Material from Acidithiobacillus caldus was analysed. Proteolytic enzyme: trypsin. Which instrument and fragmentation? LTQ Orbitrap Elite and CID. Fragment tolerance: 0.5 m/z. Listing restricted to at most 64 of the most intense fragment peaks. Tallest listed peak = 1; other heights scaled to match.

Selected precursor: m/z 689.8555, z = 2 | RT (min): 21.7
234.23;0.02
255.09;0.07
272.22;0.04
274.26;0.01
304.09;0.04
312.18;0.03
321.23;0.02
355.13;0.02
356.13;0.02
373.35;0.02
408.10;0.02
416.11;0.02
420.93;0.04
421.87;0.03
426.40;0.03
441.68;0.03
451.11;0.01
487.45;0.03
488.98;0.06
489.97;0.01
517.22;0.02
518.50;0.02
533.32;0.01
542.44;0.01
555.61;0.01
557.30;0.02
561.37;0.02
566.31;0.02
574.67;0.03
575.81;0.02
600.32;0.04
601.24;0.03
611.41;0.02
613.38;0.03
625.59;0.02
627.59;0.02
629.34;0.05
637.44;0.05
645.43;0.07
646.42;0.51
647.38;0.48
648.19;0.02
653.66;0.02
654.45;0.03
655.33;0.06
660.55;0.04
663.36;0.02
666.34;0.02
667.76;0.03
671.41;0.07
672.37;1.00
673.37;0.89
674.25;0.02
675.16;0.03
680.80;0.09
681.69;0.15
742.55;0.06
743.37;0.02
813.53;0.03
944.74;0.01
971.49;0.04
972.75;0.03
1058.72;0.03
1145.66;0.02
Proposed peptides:
* RVGASAAEASASSSK: 90%
Calculated monoisotopic mass: 1377.6848 Da
Mass error: +8.4 ppm
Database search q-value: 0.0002
Protein: Metalloprotease PmbA (pmbA, A0A1E7YQQ0)
Order not fixed by the main ion series: R1-A7, S10-A11, S13-K15
Assigned peaks:
b7: 613.38
y7: 637.44
parent-H2O(2+): 680.80
b8: 742.55
b8 13C: 743.37
b9: 813.53
b11: 971.49
b12: 1058.72